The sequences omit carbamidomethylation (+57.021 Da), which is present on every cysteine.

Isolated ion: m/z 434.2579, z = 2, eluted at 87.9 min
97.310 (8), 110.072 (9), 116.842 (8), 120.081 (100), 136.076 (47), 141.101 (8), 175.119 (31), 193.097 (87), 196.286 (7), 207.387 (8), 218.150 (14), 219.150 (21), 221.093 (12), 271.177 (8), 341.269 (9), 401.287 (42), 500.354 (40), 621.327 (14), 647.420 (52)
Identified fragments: 120.081 [immonium F], 136.076 [immonium Y], 175.119 [y_1], 193.097 [a_2], 221.093 [b_2], 271.177 [y_2-NH3], 401.287 [y_3], 500.354 [y_4], 647.420 [y_5]
Best match: GYFVILR
P(correct): 0.98
Molecular formula: C43H66N10O9
Precursor error: -0.2 ppm
Explained intensity: 80%
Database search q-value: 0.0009
Protein's organism: Cupriavidus metallidurans
Residues whose order the peaks leave open: G1-Y2

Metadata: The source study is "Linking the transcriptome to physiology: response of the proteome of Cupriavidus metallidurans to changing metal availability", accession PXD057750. Sampled organism(s): Cupriavidus metallidurans CH34. The sample: medium: Tris-buffered mineral salt medium with sodium gluconate. enzyme=trypsin. Instrument = Orbitrap Exploris 480; fragmentation = HCD.